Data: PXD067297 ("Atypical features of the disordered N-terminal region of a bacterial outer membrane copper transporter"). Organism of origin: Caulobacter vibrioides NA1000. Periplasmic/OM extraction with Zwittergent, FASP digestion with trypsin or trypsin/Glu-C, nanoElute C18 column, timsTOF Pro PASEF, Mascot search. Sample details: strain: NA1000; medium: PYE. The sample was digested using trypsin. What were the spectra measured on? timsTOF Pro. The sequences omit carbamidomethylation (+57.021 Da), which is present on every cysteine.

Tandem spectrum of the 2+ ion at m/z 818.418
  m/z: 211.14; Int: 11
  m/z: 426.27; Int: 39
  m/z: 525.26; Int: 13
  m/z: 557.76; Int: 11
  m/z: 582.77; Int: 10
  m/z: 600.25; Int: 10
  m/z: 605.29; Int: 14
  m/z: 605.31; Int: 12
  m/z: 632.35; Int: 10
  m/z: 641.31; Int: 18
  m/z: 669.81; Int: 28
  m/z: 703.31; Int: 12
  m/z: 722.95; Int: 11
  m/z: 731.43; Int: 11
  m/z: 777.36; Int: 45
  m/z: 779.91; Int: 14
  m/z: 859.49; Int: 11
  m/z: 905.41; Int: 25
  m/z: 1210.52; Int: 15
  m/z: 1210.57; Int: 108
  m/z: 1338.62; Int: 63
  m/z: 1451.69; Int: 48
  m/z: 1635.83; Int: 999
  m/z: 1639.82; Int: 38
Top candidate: ALIGAPHAQGDGEMLR 90%
PTMs: none
Elemental formula: C69H114N22O22S
Calculated mass: 1634.8199 Da
Matched intensity: 90%
Bond coverage: 7 of 15
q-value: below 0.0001
Observed mass: 1634.821 Da
Order not shown by the fragments: A1-L2, P6-A8, G10-D11, G12-R16
Peak annotations: b5 (426.27) | y5 (605.31) | y12 2+ (641.31) | y13 2+ (669.81) | y6-NH3 (703.31) | b8 (731.43) | y7 (777.36) | b9 (859.49) | y8 (905.41) | y11 (1210.57) | y13 (1338.62) | y14 (1451.69) | precursor (1635.83)